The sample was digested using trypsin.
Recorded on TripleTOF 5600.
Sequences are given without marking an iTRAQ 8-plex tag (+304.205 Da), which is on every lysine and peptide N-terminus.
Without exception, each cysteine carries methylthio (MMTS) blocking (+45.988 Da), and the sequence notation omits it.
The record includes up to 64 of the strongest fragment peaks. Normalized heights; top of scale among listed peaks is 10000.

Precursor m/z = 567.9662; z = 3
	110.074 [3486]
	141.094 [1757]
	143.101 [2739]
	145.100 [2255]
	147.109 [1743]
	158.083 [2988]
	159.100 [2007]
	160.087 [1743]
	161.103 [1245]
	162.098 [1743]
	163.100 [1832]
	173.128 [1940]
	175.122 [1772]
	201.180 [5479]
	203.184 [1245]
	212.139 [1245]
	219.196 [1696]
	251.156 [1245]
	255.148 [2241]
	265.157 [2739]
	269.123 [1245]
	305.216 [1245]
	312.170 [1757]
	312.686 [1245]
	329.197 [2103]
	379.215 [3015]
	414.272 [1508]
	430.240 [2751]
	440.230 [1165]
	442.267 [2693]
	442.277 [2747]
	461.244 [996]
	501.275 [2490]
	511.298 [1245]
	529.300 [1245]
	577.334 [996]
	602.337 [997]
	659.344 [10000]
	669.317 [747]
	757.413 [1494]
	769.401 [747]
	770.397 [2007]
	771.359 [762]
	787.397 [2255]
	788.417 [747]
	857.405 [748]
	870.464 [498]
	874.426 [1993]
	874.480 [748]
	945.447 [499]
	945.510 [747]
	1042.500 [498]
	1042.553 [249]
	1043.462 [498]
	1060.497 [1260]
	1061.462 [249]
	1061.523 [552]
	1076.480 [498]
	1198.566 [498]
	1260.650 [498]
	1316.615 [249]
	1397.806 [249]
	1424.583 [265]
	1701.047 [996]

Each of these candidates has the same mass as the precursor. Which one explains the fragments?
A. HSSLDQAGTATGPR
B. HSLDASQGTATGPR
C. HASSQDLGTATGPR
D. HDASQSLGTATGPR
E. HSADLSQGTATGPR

The answer is HSLDASQGTATGPR, option B.

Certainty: 99%
Annotated peaks:
m/z 110.074: H immonium
m/z 175.122: y(1)
m/z 255.148: y(2)-NH3
m/z 265.157: b(2) 2+
m/z 312.170: y(3)-NH3
m/z 312.686: b(3)-H2O 2+
m/z 329.197: y(3)
m/z 379.215: b(4) 2+
m/z 414.272: a(1)
m/z 430.240: y(4)
m/z 442.267: b(1)
m/z 501.275: y(5)
m/z 511.298: b(2)-H2O
m/z 529.300: b(2)
m/z 602.337: y(6)
m/z 659.344: y(7)
m/z 757.413: b(4)
m/z 769.401: y(8)-H2O
m/z 787.397: y(8)
m/z 857.405: y(9)-NH3
m/z 874.426: y(9)
m/z 1042.500: y(11)-H2O
m/z 1043.462: y(11)-NH3
m/z 1060.497: y(11)